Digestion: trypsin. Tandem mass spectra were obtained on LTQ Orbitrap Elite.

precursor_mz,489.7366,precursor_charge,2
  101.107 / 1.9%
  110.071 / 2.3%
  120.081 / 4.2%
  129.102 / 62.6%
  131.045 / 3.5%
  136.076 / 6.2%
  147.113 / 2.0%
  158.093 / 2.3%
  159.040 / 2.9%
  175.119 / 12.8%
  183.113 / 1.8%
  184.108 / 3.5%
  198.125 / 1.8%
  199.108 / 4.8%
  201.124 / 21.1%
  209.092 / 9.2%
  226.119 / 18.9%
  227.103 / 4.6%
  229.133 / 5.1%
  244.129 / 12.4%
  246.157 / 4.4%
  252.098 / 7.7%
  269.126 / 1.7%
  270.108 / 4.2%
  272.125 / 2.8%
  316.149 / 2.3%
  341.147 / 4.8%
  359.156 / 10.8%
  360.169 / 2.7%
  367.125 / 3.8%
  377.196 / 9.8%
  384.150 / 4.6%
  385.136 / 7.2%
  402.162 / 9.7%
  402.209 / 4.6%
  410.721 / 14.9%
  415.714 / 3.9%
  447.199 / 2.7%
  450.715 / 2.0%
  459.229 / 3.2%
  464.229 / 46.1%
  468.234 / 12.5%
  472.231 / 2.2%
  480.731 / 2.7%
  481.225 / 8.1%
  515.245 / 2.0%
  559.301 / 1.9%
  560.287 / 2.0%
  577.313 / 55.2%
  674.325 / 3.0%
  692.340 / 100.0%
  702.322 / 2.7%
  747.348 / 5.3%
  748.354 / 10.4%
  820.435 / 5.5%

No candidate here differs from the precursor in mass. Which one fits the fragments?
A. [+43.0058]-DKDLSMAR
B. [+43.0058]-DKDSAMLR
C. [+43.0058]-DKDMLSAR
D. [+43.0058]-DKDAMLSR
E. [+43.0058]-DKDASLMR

Best fit: A

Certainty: fairly confident
Fragment ions: [(175.119, "y1"), (246.157, "y2"), (377.196, "y3"), (464.229, "y4"), (577.313, "y5"), (692.340, "y6"), (820.435, "y7"), (410.721, "y7(2+)"), (159.040, "b1"), (402.162, "b3"), (515.245, "b4"), (158.093, "y1-NH3"), (229.133, "y2-NH3"), (360.169, "y3-NH3"), (447.199, "y4-NH3"), (559.301, "y5-H2O"), (560.287, "y5-NH3"), (674.325, "y6-H2O"), (402.209, "y7-NH3(2+)"), (269.126, "b2-H2O"), (270.108, "b2-NH3"), (384.150, "b3-H2O"), (385.136, "b3-NH3"), (131.045, "a1"), (480.731, "p-H2O(2+)"), (481.225, "p-NH3(2+)"), (183.113, "int. LS-H2O"), (201.124, "int. LS"), (244.129, "int. KD"), (316.149, "int. DLS"), (101.107, "imm(K)")]